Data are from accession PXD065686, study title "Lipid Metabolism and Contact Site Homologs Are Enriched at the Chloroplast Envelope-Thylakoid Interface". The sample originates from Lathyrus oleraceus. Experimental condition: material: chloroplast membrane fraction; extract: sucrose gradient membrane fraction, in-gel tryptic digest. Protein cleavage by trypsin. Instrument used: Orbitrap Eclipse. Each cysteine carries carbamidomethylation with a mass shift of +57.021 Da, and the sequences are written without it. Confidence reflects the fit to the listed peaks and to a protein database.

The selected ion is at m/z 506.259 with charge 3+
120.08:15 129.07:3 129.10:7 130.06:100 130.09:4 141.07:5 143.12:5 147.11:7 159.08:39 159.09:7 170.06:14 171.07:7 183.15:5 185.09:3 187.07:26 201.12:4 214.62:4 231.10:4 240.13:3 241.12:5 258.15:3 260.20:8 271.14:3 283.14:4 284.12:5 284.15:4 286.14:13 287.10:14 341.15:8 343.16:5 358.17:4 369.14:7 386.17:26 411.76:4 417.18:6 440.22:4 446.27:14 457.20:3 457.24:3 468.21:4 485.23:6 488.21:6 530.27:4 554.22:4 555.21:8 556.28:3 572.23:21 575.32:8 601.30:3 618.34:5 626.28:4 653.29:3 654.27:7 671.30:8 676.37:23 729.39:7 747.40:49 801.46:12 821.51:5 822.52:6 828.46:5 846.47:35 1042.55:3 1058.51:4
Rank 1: DAVGNDVVATEWLK
Confidence in the match: 0.99
PTMs: none | Chemical formula: C67H105N17O23 | Calculated monoisotopic mass: 1515.7569 Da | Backbone bonds with an ion: 12 of 13 | Measured neutral mass: 1515.755 Da | Stretches of unproven order: D1-A2
Peaks accounted for: 129.10: y1-H2O, 130.09: y1-NH3, 147.11: y1, 159.08: a2, 159.09: imm(W), 187.07: b2, 231.10: TE internal, 258.15: a3, 260.20: y2, 271.14: VGN internal, 286.14: b3, 287.10: GND internal, 343.16: b4, 386.17: VGND internal, 417.18: TEW internal, 446.27: y3, 457.20: b5, 488.21: ATEW internal, 554.22: b6-H2O, 555.21: b6-NH3, 572.23: b6, 575.32: y4, 653.29: b7-H2O, 654.27: b7-NH3, 671.30: b7, 676.37: y5, 729.39: y6-H2O, 747.40: y6, 828.46: y7-H2O, 846.47: y7, 1042.55: y9-H2O